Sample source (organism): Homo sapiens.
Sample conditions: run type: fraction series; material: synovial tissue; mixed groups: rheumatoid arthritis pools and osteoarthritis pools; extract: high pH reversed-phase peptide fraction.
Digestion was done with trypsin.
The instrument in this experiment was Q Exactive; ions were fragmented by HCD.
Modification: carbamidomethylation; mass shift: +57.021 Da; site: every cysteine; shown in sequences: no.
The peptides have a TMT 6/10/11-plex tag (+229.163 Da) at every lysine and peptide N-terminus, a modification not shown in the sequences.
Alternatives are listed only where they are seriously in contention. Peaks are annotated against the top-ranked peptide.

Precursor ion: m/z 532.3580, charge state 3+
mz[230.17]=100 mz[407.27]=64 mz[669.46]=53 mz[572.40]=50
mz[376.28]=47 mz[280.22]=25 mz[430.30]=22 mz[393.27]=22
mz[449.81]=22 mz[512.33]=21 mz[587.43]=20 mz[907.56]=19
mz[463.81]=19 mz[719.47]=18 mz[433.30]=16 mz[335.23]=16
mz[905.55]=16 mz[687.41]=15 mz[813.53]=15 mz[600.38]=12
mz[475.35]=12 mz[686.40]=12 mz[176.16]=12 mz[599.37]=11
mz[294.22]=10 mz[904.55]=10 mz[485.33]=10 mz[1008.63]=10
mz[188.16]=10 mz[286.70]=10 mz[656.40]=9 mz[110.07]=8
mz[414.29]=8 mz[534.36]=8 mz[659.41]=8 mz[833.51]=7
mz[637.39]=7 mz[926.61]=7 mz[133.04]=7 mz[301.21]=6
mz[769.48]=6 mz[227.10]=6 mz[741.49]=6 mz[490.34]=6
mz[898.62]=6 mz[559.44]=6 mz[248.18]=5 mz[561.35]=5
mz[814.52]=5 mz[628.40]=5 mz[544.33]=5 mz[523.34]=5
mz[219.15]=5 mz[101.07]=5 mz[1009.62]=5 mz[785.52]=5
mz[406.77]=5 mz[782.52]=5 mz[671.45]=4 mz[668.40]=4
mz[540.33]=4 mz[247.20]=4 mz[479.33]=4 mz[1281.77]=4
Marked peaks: 376.28 -> y1 +K | 475.35 -> y2 +V | 572.40 -> y3 +P | 286.70 -> y3(2+) | 669.46 -> y4 +P | 335.23 -> y4(2+) | 1008.63 -> y7 +PEL | 587.43 -> b1 +K | 294.22 -> b1(2+) | 813.53 -> b3 +PE | 407.27 -> b3(2+) | 926.61 -> b4 +L | 463.81 -> b4(2+) | 559.44 -> a1 | 785.52 -> a3 | 227.10 -> int PE | 230.17 -> cleaved tag
Proposed peptides: {"KPELPPVK": "high, 99%"}
Modifications: only the fixed ones; Elemental formula: C67[13C]12H134N13[15N]3O17; Theoretical neutral mass: 1594.0426 Da; Precursor error: +6.0 ppm; Explained intensity: 50%; Bond coverage: 6 of 7; Species: Homo sapiens; Stretches of unproven order: P2-E3